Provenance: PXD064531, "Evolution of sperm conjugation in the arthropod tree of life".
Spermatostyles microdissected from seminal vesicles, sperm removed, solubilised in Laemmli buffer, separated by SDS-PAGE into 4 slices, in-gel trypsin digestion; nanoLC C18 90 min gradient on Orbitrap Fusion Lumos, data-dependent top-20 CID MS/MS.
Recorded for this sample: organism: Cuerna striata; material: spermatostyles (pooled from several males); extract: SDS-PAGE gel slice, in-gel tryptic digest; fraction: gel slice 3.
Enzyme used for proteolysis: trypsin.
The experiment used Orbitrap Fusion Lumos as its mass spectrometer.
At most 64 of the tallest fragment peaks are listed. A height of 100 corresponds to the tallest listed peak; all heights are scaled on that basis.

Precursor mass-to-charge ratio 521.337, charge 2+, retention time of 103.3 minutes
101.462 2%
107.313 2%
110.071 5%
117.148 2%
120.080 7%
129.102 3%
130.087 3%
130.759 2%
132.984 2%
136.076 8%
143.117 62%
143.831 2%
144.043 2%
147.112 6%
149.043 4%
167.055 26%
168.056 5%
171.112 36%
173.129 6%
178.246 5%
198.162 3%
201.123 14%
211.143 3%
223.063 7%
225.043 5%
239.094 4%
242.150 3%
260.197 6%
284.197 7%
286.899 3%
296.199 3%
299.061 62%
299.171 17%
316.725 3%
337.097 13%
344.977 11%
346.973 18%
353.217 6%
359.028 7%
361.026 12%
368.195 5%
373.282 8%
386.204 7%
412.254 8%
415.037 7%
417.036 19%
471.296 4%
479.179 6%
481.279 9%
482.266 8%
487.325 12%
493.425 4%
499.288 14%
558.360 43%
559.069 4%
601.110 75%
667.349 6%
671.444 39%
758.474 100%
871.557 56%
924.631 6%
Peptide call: GILSIANLLK
Probability: 99%
Elemental formula: C48H88N12O13 | Monoisotopic mass: 1040.6594 Da | Explained intensity: 53% | Backbone bonds with an ion: 8 of 9 | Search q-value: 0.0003 | Precursor neutral mass: 1040.659 Da | Residues the ladder does not order: G1-I2
Peak assignments:
101.462 2% <none>
107.313 2% <none>
110.071 5% <none>
117.148 2% <none>
120.080 7% <none>
129.102 3% <y1-H2O>
130.087 3% <y1-NH3>
130.759 2% <none>
132.984 2% <none>
136.076 8% <none>
143.117 62% <a2>
143.831 2% <none>
144.043 2% <none>
147.112 6% <y1>
149.043 4% <none>
167.055 26% <none>
168.056 5% <none>
171.112 36% <b2>
173.129 6% <internal LS-CO>
178.246 5% <none>
198.162 3% <none>
201.123 14% <internal LS>
211.143 3% <none>
223.063 7% <none>
225.043 5% <none>
239.094 4% <none>
242.150 3% <none>
260.197 6% <y2>
284.197 7% <b3>
286.899 3% <none>
296.199 3% <none>
299.061 62% <none>
299.171 17% <internal IAN>
316.725 3% <none>
337.097 13% <none>
344.977 11% <none>
346.973 18% <none>
353.217 6% <b4-H2O>
359.028 7% <none>
361.026 12% <none>
368.195 5% <none>
373.282 8% <y3>
386.204 7% <internal SIAN>
412.254 8% <internal IANL>
415.037 7% <none>
417.036 19% <none>
471.296 4% <none>
479.179 6% <none>
481.279 9% <none>
482.266 8% <none>
487.325 12% <y4>
493.425 4% <none>
499.288 14% <none>
558.360 43% <y5>
559.069 4% <none>
601.110 75% <none>
667.349 6% <none>
671.444 39% <y6>
758.474 100% <y7>
871.557 56% <y8>
924.631 6% <none>